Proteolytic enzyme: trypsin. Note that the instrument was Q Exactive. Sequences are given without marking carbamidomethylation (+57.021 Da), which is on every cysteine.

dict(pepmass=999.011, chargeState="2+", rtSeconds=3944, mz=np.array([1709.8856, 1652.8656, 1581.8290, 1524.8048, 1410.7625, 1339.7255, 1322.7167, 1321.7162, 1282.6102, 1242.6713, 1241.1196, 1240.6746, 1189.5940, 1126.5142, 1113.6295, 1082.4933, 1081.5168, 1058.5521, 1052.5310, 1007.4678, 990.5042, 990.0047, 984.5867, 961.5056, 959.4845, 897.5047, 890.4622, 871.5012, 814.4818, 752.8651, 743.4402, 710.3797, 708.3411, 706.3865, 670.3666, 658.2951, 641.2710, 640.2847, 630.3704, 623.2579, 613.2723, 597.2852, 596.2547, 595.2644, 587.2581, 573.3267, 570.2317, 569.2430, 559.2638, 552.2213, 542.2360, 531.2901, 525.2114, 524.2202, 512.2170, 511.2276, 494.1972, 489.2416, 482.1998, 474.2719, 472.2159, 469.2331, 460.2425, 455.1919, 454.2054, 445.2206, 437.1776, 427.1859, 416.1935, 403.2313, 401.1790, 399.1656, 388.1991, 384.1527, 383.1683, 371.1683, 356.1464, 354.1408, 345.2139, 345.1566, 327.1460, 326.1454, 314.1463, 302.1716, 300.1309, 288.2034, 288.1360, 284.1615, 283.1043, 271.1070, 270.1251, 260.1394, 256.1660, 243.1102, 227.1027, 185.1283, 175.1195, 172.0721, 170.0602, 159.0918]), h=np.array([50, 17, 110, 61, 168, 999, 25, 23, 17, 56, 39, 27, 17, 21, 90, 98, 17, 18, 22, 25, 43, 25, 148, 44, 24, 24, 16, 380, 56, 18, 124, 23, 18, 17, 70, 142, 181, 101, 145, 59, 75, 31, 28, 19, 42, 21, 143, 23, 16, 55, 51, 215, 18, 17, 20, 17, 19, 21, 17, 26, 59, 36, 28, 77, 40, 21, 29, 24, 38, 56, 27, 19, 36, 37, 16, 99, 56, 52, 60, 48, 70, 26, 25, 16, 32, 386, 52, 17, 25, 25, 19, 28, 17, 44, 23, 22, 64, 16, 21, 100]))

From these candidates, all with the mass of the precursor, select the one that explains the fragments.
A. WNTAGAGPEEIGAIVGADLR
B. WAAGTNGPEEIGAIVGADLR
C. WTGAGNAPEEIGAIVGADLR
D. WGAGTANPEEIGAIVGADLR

WTGAGNAPEEIGAIVGADLR, labeled C. Ion types: b and y; matched: 17 for A, 16 for B, 24 for C and 17 for D.

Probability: 99%
Interpreted peaks:
- 159.09: imm(W)
- 172.07: int GN
- 175.12: y1+
- 185.13: int AI
- 227.10: int PE
- 243.11: int AGN
- 260.14: a2+
- 270.13: b2-H2O+
- 288.14: b2+
- 288.20: y2+
- 300.13: int GAGN
- 314.15: int AGNA
- 327.15: b3-H2O+
- 345.16: b3+
- 356.15: int PEE
- 388.20: a4+
- 403.23: y3+
- 416.19: b4+
- 427.19: int APEE
- 469.23: int PEEI
- 474.27: y4+
- 531.29: y5+
- 559.26: a6+
- 569.24: b6-H2O+
- 570.23: b6-NH3+
- 587.26: b6+
- 597.29: int PEEIGA
- 640.28: b7-H2O+
- 641.27: b7-NH3+
- 658.30: b7+
- 670.37: y13++
- 743.44: y7+
- 814.48: y8+
- 871.50: y9+
- 984.59: y10+
- 990.00: precursor-H2O++
- 990.50: precursor-NH3++
- 1113.63: y11+
- 1126.51: b11+
- 1242.67: y12+
- 1321.72: y13-H2O+
- 1322.72: y13-H2O+ M+1
- 1339.73: y13+
- 1410.76: y14+
- 1524.80: y15+
- 1581.83: y16+
- 1652.87: y17+
- 1709.89: y18+